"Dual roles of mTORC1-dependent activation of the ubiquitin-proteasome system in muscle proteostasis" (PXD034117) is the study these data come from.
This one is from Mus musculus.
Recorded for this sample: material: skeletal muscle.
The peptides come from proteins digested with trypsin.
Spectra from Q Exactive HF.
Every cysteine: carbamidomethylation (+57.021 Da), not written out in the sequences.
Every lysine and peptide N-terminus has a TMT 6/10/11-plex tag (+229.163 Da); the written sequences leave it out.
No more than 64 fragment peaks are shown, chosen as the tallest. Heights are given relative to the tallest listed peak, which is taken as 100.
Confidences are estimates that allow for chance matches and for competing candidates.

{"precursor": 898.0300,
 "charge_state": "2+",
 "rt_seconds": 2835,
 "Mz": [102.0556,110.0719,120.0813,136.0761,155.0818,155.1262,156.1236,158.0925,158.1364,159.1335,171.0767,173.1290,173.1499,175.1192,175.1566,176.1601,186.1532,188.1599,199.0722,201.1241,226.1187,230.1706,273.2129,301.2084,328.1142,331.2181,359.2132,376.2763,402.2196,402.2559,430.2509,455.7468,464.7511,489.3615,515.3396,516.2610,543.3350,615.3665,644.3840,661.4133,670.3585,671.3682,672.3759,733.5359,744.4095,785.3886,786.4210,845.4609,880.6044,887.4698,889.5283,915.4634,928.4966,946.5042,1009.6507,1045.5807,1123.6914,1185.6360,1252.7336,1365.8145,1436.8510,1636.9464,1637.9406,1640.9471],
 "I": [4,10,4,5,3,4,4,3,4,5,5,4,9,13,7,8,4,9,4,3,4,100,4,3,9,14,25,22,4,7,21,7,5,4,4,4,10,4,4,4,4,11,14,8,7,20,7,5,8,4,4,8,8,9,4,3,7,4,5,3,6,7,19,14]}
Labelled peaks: 376.2763: y1 +K | 733.5359: y2 +K | 880.6044: y3 +F | 1009.6507: y4 +E | 1123.6914: y5 +N | 1252.7336: y6 +E | 1365.8145: y7 +L | 1436.8510: y8 +A | 359.2132: b1 +E | 430.2509: b2 +A | 543.3350: b3 +L | 672.3759: b4 +E | 786.4210: b5 +N | 915.4634: b6 +E | 331.2181: a1 | 402.2559: a2 | 515.3396: a3 | 644.3840: a4 | 887.4698: a6 | 889.5283: p-NH3++ | 102.0556: immonium E | 120.0813: immonium F | 230.1706: intact tag
Match: EALENEFKK
P(correct): 0.90
Mods: only the fixed ones
Calculated monoisotopic mass: 1794.0496 Da
Share of listed intensity explained: 52%
Backbone bonds with an ion: 8 of 8
From protein: Glutathione S-transferase omega-1 (Gsto1, O09131)
Measured neutral mass: 1794.045 Da